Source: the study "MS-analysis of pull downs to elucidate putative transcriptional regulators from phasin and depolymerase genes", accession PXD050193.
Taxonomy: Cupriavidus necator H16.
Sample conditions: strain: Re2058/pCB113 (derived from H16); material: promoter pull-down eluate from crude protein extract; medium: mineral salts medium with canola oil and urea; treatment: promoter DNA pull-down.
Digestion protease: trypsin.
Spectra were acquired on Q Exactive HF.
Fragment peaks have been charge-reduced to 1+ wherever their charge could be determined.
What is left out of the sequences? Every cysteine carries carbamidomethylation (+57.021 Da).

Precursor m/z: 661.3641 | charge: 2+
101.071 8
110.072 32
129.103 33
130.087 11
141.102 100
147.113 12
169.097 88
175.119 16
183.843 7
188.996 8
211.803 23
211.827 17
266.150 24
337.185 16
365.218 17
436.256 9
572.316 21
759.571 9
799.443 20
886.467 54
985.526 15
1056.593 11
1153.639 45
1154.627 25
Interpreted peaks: 175.12 y1 +R, 572.32 y6, 799.44 y9 +GAV, 886.47 y10 +S, 1056.59 y12 +AV, 1153.64 y13 +P, 169.10 b2 +AP, 266.15 b3 +P, 337.19 b4 +A, 436.26 b5 +V, 141.10 a2, 365.22 PPAV internal
Proposed sequence: APPAVSGAVPASAAR (prob. 0.99)
Modifications: none | Elemental formula: C57H96N18O18 | Calculated mass: 1320.7150 Da | Error: -1.0 ppm | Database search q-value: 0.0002 | Precursor neutral mass: 1320.714 Da | Order not shown by the fragments: A1-P2, G7-V9, P10-A14